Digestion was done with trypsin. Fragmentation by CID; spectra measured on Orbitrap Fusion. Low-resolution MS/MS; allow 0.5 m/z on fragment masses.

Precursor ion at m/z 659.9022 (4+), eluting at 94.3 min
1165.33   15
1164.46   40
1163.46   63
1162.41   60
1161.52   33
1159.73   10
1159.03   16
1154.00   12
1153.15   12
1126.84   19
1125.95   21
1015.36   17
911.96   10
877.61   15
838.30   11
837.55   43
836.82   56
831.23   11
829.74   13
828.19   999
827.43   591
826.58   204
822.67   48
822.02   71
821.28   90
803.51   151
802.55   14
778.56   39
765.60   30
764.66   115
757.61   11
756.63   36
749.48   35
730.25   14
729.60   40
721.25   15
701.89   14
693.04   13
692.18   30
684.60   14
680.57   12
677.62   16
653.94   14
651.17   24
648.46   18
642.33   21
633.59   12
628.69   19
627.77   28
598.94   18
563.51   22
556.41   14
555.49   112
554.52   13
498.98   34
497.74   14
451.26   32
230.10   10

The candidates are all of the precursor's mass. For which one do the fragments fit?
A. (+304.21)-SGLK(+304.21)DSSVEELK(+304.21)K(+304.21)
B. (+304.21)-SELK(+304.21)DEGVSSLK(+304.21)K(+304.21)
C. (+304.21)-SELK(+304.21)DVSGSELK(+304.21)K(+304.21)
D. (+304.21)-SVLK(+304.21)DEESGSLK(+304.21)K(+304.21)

Answer: A ((+304.21)-SGLK(+304.21)DSSVEELK(+304.21)K(+304.21)). How many b and y ions does each candidate match? 20 for A, 7 for B, 10 for C and 6 for D.

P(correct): 0.99
Identified fragments:
764.66: y8^2
555.49: b5^2
821.28: b10^2
822.02: y9^2
729.60: b12^3
756.63: b9^2
498.98: y3^2
451.26: y1
692.18: b8^2
563.51: y4^2
642.33: b7^2
1125.95: y4
1126.84: y4 isotope